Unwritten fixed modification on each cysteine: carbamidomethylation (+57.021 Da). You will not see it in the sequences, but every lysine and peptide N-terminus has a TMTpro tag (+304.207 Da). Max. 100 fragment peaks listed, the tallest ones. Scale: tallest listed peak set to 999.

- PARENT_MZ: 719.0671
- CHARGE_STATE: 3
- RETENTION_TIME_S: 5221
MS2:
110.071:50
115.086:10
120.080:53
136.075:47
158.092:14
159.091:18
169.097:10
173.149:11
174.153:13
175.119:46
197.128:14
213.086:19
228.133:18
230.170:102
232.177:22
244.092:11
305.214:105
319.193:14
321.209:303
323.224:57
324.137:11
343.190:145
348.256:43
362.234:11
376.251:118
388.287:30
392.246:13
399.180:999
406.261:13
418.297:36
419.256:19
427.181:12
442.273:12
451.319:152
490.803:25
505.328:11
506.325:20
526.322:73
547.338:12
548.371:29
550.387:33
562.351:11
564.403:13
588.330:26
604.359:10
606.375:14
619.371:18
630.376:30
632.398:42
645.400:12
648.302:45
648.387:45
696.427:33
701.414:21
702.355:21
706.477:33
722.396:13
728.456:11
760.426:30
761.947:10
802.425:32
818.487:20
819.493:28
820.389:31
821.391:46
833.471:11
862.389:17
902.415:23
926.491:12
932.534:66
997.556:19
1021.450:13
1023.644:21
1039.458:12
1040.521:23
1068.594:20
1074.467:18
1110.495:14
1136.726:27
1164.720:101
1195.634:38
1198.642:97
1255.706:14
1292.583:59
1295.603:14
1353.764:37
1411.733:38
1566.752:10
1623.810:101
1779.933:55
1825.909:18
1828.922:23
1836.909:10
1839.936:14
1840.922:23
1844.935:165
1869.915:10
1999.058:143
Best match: APDVDVSVAGPDAALK with a sodium ion in place of a proton (+21.982 Da); the site is not settled
ID confidence: 40%
Alternatives: something unlisted (60%)
Neutral mass: 2154.179 Da
Marked peaks: y1+ 451.319, b1+ 376.251, intact tag 305.214, y15+ 1779.933, a1+ 348.256, y11+ 1353.764, y4+ 706.477, b5+ 802.425, b3+ 588.330, y8+ 1068.594, y7+ 997.556, y2+ 564.403

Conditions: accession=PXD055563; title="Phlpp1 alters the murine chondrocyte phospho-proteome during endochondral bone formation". Sample organism: Mus musculus. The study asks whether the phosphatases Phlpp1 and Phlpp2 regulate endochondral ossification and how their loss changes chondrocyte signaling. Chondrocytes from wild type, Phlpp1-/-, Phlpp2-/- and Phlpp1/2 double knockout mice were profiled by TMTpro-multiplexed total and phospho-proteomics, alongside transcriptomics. Recorded for this sample: material: chondrocytes; extract: total protein (unenriched); fraction: 09. The protein sample was treated with trypsin for digestion. Spectrometer: Orbitrap Fusion Lumos.